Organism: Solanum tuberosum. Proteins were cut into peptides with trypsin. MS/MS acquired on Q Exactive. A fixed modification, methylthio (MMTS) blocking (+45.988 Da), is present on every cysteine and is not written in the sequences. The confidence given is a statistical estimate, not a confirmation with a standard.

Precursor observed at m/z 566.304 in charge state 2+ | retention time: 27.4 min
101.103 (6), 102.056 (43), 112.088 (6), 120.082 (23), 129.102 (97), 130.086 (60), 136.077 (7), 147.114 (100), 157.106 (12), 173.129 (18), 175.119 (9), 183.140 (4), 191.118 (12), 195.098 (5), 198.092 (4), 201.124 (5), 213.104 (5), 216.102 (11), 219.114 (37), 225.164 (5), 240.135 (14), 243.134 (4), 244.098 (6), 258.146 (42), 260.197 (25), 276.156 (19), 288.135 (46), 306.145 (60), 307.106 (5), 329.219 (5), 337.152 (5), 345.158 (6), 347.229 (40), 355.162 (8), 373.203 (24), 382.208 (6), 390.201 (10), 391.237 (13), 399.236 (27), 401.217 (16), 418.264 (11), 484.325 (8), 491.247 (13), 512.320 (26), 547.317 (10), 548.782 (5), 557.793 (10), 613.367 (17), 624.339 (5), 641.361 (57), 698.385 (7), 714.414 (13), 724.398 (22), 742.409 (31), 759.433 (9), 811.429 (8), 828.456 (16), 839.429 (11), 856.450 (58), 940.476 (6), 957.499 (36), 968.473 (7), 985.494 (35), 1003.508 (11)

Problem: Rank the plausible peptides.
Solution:
1. RLEIETNEK | very high, 99%

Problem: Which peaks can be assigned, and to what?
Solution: 102.056: E immonium; 112.088: R-17 immonium; 129.102: y1-18; 130.086: y1-17; 147.114: y1; 243.134: int LE; 258.146: y2-18; 276.156: y2; 382.208: b3-17; 390.201: y3; 399.236: b3; 484.325: a4; 491.247: y4; 512.320: b4; 557.793: prec-17^2; 613.367: a5; 624.339: b5-17; 641.361: b5; 714.414: a6; 724.398: b6-18; 742.409: b6; 828.456: a7; 839.429: b7-17; 856.450: b7; 957.499: y8-18; 968.473: b8-17; 985.494: b8

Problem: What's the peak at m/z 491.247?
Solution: m/z 491.247 is due to y4, that is, the last 4 residues (TNEK), charge 1+.

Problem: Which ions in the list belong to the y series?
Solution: y1, y2, y3 and y4.

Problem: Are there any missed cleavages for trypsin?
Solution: No cut occurred after R1, so the count is 1.